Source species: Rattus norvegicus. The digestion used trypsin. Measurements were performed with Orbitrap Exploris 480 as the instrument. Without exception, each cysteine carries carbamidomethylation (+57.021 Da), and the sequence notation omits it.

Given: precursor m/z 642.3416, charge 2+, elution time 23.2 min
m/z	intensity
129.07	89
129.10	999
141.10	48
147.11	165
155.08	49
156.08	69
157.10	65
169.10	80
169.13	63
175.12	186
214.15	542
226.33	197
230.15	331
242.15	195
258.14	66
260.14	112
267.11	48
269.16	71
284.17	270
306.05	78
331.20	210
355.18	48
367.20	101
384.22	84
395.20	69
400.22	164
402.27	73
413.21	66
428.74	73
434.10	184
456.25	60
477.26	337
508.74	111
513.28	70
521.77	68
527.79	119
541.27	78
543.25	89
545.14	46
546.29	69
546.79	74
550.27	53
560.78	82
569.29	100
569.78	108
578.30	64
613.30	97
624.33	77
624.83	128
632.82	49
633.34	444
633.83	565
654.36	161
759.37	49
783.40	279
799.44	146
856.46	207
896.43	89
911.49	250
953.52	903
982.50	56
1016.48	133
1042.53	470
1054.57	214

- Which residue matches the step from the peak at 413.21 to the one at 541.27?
  The gap equals 128.06 and corresponds to glutamine (Q), which has a residue mass of 128.06.

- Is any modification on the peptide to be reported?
  None to report.

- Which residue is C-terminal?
  Lysine, symbol K.

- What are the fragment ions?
  129.10 y1-H2O
147.11 y1
214.15 a2
242.15 b2
284.17 y2
355.18 b3-H2O
395.20 y3-H2O
413.21 y3
456.25 y7 2+
521.77 y8 2+
541.27 y4
569.29 b9 2+
613.30 b5-NH3
633.34 precursor-H2O 2+
633.83 precursor-NH3 2+
654.36 y5
783.40 y6
911.49 y7
982.50 b8-H2O
1042.53 y8

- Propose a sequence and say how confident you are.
  QIMKEIQEHK 99%
Probable co-eluting peptide: TKTPGPGAQSALR/2 at m/z 642.36, with y1 175.12, b2 230.15, b3 331.20, y8 799.44, y9 856.46, y10 953.52, y11 1054.57